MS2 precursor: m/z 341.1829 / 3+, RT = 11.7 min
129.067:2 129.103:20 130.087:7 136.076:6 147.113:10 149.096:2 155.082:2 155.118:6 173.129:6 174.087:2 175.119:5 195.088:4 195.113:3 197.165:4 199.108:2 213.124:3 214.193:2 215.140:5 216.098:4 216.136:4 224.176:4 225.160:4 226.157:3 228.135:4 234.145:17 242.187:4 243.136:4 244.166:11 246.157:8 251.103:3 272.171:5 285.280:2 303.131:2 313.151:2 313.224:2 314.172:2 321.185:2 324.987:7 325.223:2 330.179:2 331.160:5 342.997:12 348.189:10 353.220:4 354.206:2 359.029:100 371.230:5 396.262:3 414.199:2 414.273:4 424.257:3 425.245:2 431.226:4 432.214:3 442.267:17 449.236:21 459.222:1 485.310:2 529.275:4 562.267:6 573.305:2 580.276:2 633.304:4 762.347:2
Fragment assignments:
y1 +K	147.113
y2 +S	234.145
y3 +N	348.189
y4 +T	449.236
y5 +M	580.276
b2 +KL	242.187
b3 +E	371.230
b4 +A	442.267
b5 +M	573.305
y1-H2O	129.103
y1-NH3	130.087
y2-H2O	216.136
y3-H2O	330.179
y3-NH3	331.160
y4-H2O	431.226
y4-NH3	432.214
y5-H2O	562.267
y6-H2O	633.304
y7-H2O	762.347
b2-H2O	224.176
b2-NH3	225.160
b3-H2O	353.220
b3-NH3	354.206
b4-H2O	424.257
b4-NH3	425.245
b4-NH3^2	213.124
a2	214.193
a4	414.273
TNS internal	303.131
LEA internal	314.172
Interpretation: KLEAMTNSK, almost certain
Mods: none
Monoisotopic mass: 1020.5274 Da
Cleavages seen: 7 of 8
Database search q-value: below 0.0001
Organism: Homo sapiens

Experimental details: organism=Homo sapiens. Tissue lysed in 1% sodium deoxycholate, top-12 serum protein depletion, reduction, alkylation, trypsin in-solution digestion, C18 desalting; nanoLC (Easy-nLC1200, C18) coupled to Q Exactive HF, label-free DDA. Sample conditions: material: subcutaneous abdominal adipose tissue; clinical group: morbid obesity; time: baseline (at surgery). The digesting enzyme was trypsin. Instrument and fragmentation method: Q Exactive HF, HCD.